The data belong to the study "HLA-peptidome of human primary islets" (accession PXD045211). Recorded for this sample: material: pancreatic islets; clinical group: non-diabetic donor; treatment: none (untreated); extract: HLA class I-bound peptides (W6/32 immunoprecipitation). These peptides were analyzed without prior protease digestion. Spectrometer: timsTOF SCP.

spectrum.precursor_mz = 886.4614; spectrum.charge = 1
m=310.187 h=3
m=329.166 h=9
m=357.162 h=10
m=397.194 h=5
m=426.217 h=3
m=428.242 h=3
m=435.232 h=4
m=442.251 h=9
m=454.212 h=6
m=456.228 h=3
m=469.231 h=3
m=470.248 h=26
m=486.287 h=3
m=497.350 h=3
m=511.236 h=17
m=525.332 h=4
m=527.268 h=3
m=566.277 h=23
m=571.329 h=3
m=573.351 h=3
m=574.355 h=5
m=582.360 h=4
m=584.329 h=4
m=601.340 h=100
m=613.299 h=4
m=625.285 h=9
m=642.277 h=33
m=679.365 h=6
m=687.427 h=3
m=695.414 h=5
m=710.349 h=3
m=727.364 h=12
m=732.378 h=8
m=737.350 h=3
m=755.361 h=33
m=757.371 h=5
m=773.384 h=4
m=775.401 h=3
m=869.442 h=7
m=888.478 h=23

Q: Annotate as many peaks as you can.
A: 601.340 is y6; 732.378 is y7; 454.212 is b5; 511.236 is b6; 642.277 is b7; 755.361 is b8; 737.350 is b8-H2O; 426.217 is a5; 727.364 is a8; 357.162 is internal MPAG; 397.194 is internal PMPA; 470.248 is internal PAGML

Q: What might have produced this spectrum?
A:
- GPMPAGMLI	0.99